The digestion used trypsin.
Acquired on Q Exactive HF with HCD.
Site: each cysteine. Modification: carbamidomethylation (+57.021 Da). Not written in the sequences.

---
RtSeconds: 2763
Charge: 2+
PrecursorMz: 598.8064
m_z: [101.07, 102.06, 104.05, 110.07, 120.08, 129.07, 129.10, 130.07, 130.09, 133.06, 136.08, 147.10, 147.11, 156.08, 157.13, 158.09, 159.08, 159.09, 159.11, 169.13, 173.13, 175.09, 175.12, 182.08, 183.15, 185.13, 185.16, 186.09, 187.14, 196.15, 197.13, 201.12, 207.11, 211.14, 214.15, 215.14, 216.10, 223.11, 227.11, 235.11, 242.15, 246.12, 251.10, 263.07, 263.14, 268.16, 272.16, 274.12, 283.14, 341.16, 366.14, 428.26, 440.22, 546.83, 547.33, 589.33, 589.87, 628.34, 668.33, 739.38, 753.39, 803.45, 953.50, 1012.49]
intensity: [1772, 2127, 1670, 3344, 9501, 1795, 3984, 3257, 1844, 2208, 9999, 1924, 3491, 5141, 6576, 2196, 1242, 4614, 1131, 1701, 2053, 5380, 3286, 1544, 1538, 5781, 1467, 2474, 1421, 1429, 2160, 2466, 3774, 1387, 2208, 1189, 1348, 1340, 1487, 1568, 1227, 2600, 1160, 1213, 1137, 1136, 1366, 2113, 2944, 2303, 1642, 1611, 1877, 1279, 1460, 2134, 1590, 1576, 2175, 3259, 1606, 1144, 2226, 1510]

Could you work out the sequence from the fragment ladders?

The uncharged mass of the precursor at m/z 598.8064 (2+) is 1195.598 Da.

y series, read from the C-terminus, starting from water plus a proton (19.018):
y1 156.08: +137.06 = H
y2 227.11: +71.03 = A
y3 341.16: +114.05 = N
y4 440.22: +99.06 = V
y6 668.33: +228.11 = perhaps D + L/I, or E + V, or M + P (order unknown)
y7 739.38: +71.05 = A
y9 1012.49: +273.11 = perhaps C(+57.02) + L/I, or S + W (order unknown)
Whole peptide (MH+) minus the last y ion: 184.12 = perhaps A + L/I (order unknown)

b ladder from the N-terminus, baseline proton = 1.007:
b2 185.13: +184.12 = perhaps A + L/I (order unknown)
b3 272.16: +87.03 = S

b 272.16 plus y 739.38 differs from the neutral mass plus two protons by 186.07 = W

Together the steps give (184.12 Da)SWA(228.11 Da)VNAH, with each open stretch written as its mass.

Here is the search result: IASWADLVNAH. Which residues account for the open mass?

184.12 Da is IA, whose residues add up to 184.121.
228.11 Da is DL, whose residues add up to 228.111.
Peptide mass: 1195.599 Da (calculated).

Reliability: 99%
Fragment ions: 157.13 -> a(2)+ | 185.13 -> b(2)+ | 156.08 -> y(1)+ | 159.09 -> W immonium | 110.07 -> H immonium | 739.38 -> y(7)+ | 341.16 -> y(3)+ | 668.33 -> y(6)+ | 440.22 -> y(4)+ | 1012.49 -> y(9)+ | 227.11 -> y(2)+ | 272.16 -> b(3)+